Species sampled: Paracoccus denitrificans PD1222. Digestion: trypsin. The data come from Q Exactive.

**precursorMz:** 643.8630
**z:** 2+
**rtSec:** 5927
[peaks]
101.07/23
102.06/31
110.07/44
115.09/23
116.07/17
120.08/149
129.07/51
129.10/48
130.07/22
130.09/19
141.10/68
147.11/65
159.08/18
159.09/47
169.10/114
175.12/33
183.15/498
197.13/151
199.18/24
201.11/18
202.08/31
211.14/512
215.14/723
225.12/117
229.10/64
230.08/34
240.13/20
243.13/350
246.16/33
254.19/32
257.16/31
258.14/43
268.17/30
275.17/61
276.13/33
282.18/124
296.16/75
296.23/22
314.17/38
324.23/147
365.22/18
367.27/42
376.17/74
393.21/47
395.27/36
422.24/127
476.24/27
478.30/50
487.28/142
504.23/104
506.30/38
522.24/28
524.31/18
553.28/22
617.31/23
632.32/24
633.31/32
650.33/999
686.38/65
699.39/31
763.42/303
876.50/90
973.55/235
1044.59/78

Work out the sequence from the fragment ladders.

The neutral mass calculated from the precursor m/z 643.8630 and charge 2+ is 1285.711 Da.

y series, read from the C-terminus, beginning at water plus a proton (19.018):
y1 147.11: +128.09 = K
y2 275.17: +128.06 = Q
y3 422.24: +147.07 = F
y4 553.28: +131.04 = M
y5 650.33: +97.05 = P
y6 763.42: +113.09 = L/I
y7 876.50: +113.08 = L/I
y8 973.55: +97.05 = P
y9 1044.59: +71.04 = A
From the end of the y ladder to the whole peptide (MH+): 242.13 = a gap, perhaps E + L/I, or K + N

b ladder, read from the N-terminal end, beginning with a proton (1.007):
b2 243.13: +242.12 = a gap, perhaps E + L/I, or K + N
b3 314.17: +71.04 = A
b5 524.31: +210.14 = a gap, perhaps L/I + P

That gives <242.12>APLLPMFQK; these steps do not settle the rest. Read L as L or I.

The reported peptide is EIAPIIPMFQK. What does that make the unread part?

EI weighs 242.127, for the gap of 242.12.
The whole peptide comes to 1285.710 Da, against 1285.711 measured.

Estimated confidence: firm, 99%
Peak identities: 147.11 y1 | 275.17 y2 | 422.24 y3 | 553.28 y4 | 650.33 y5 | 763.42 y6 | 876.50 y7 | 973.55 y8 | 487.28 y8(2+) | 1044.59 y9 | 243.13 b2 | 314.17 b3 | 524.31 b5 | 129.10 y1-H2O | 130.09 y1-NH3 | 257.16 y2-H2O | 258.14 y2-NH3 | 633.31 y5-NH3 | 225.12 b2-H2O | 296.16 b3-H2O | 393.21 b4-H2O | 506.30 b5-H2O | 102.06 a1 | 215.14 a2 | 141.10 int. AP-CO | 169.10 int. AP | 183.15 int. PI-CO | 201.11 int. PM-CO | 211.14 int. PI | 229.10 int. PM | 276.13 int. FQ | 282.18 int. IAP | 324.23 int. PII | 376.17 int. PMF | 395.27 int. IAPI | 504.23 int. PMFQ | 699.39 int. PIIPMF | 101.07 immonium Q | 120.08 immonium F